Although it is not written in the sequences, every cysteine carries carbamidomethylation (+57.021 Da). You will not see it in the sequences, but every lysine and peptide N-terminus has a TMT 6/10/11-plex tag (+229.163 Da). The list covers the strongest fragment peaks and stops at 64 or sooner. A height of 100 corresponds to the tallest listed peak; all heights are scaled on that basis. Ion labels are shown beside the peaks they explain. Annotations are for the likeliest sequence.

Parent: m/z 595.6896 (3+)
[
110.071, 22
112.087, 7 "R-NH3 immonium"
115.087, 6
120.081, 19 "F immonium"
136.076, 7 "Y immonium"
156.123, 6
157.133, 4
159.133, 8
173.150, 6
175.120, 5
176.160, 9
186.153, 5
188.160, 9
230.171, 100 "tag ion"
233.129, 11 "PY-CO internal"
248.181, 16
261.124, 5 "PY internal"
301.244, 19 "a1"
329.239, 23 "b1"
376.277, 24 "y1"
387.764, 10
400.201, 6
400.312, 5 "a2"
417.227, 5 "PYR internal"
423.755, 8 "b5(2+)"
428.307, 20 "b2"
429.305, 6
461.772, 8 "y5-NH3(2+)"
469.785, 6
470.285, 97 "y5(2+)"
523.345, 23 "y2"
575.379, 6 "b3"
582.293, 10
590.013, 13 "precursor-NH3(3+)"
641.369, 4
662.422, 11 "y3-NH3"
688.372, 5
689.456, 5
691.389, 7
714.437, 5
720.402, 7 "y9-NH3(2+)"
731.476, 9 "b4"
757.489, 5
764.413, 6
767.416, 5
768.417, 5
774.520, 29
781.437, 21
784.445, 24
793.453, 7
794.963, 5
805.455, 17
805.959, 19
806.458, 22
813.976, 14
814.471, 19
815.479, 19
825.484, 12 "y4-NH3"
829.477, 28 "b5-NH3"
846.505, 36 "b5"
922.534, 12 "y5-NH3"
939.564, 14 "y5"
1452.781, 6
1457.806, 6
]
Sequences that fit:
1. VVFRDPYRFK (confident, 99%)
Chemical formula: C80[13C]8H135N19[15N]2O18
Explained intensity: 58%
Backbone bonds with an ion: 7 of 9
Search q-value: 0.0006
Residues whose order the peaks leave open: P6-R8

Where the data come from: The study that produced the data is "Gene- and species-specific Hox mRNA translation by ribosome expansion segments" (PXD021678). Taxon: Mus musculus. The sample: strain: C3H/10T1/2; material: cell lysate; extract: 4xS1m aptamer RNA pulldown, RNase A eluate. Protease used: trypsin. Instrument: LTQ Orbitrap Elite (fragmentation by HCD).